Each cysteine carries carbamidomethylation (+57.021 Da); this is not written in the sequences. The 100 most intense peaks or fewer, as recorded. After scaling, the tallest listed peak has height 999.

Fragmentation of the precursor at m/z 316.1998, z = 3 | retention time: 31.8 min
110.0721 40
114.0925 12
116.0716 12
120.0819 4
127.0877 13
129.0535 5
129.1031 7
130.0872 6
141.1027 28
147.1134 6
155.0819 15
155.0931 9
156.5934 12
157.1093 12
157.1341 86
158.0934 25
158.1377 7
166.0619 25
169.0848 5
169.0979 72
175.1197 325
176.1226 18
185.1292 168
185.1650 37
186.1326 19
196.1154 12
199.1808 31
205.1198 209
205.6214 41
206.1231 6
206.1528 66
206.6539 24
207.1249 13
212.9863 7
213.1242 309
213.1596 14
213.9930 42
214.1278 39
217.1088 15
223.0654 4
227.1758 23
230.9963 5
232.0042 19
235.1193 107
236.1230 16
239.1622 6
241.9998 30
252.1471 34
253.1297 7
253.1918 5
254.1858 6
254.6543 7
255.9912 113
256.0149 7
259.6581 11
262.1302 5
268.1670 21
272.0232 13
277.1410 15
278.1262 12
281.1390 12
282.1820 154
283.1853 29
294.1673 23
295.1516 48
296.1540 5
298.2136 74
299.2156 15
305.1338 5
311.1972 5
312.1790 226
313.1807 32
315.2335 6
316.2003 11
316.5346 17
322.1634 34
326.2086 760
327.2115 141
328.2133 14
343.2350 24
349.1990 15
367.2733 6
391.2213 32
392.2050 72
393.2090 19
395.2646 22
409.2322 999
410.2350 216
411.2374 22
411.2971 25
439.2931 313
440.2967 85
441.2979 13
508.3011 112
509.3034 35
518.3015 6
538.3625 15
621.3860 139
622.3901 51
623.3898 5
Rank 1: [Acetyl]-VAILVPHR
Conf.: 99%
Other candidates: nothing close
Modified residues: acetylation on the N-terminus
Calculated monoisotopic mass: 945.5760 Da
Mass error: +1.7 ppm
Share of listed intensity explained: 82%
Backbone bonds with an ion: 6 of 7
Protein: Beta-1,4-galactosyltransferase 4 (B4GALT4, O60513)
Protein positions: 124-131
Organism: Homo sapiens
Order not fixed by the main ion series: V1-A2
Fragment assignments:
175.1197,y1
312.1790,y2
156.5934,y2²⁺
409.2322,y3
205.1198,y3²⁺
508.3011,y4
254.6543,y4²⁺
621.3860,y5
311.1972,y5²⁺
213.1242,b2
326.2086,b3
439.2931,b4
538.3625,b5
157.1093,y1-H2O
158.0934,y1-NH3
294.1673,y2-H2O
295.1516,y2-NH3
391.2213,y3-H2O
392.2050,y3-NH3
114.0925,a1
185.1292,a2
298.2136,a3
411.2971,a4
316.2003,prec³⁺
185.1650,internal LV-CO
199.1808,internal IL-CO
207.1249,internal PH-CO
213.1596,internal LV
227.1758,internal IL
235.1193,internal PH
110.0721,imm(H)
176.1226,y1+i
186.1326,a2+i
205.6214,y3²⁺+i
206.1231,y3²⁺+2i
214.1278,b2+i
236.1230,internal PH+i
296.1540,y2-NH3+i
299.2156,a3+i
313.1807,y2+i
327.2115,b3+i
328.2133,b3+2i
393.2090,y3-NH3+i
410.2350,y3+i
411.2374,y3+2i
440.2967,b4+i
441.2979,b4+2i
509.3034,y4+i
622.3901,y5+i
623.3898,y5+2i

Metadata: Organism of origin: Homo sapiens. The proteins were cleaved with trypsin. These are HCD spectra.